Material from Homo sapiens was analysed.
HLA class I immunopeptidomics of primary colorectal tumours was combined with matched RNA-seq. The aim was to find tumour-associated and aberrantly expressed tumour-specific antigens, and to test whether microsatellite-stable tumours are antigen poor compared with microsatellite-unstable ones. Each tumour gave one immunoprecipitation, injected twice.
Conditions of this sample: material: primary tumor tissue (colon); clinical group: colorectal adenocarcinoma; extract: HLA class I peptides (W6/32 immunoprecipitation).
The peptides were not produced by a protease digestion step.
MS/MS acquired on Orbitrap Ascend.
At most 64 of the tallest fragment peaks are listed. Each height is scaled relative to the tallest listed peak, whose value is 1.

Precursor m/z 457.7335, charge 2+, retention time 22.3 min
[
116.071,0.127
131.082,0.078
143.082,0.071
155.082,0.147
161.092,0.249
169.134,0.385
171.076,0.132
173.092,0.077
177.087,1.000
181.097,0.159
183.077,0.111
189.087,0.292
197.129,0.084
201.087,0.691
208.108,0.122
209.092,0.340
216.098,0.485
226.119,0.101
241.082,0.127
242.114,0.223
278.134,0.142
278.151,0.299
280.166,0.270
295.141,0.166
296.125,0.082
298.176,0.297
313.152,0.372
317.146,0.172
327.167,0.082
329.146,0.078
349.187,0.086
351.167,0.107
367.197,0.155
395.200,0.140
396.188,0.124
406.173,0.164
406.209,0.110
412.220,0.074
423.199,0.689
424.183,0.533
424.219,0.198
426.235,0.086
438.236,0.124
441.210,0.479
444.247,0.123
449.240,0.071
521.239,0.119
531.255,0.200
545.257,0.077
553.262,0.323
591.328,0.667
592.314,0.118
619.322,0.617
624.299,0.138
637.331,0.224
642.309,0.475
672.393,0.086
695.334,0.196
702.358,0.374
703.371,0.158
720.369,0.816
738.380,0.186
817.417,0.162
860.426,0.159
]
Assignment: QPSQPVTSA
ID confidence: 0.99
Calculated monoisotopic mass: 913.4505 Da | Intensity explained: 44% | Cleavages seen: 5 of 8 | Observed mass: 913.452 Da | Stretches of unproven order: Q1-P2, P5-V6, S8-A9
Peak assignments:
mz,ion
177.087,y2
208.108,b2-H2O
209.092,b2-NH3
226.119,b2
278.134,y3
280.166,internal PVT-H2O
295.141,b3-H2O
296.125,b3-NH3
298.176,internal PVT
313.152,b3
412.220,internal SQPV
423.199,b4-H2O
424.183,b4-NH3
426.235,internal QPVT
441.210,b4
521.239,b5-NH3
619.322,b6-H2O
637.331,b6
720.369,b7-H2O
738.380,b7